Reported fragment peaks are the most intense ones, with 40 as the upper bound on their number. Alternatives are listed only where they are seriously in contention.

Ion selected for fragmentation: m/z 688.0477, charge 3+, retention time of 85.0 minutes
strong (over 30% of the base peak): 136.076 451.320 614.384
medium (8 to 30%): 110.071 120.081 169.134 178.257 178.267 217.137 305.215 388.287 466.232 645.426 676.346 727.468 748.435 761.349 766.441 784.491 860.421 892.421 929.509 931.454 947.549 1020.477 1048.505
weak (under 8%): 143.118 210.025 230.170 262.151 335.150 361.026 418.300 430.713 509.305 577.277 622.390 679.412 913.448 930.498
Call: LMNETTAVALAYGIYK(tmtpro)
Certainty: 99%
Other possibilities: none
Calculated mass: 2061.1141 Da | Error: +3.5 ppm | Bonds covered: 8 of 15 | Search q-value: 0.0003 | Precursor neutral mass: 2061.121 Da | Residues the ladder does not order: L1-A7, L10-A11
Annotation: 451.320 is y1; 614.384 is y2; 727.468 is y3; 784.491 is y4; 947.549 is y5; 761.349 is b7; 860.421 is b8; 931.454 is b9; 913.448 is b9-H2O; 217.137 is a2; 136.076 is Y immonium; 305.215 is tag ion

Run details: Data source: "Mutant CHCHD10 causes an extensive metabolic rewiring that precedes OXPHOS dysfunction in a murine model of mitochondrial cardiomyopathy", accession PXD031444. Derived from Mus musculus. Recorded for this sample: material: heart. Digestion enzyme: trypsin. Tandem mass spectra were obtained on Orbitrap Fusion Lumos by means of HCD fragmentation.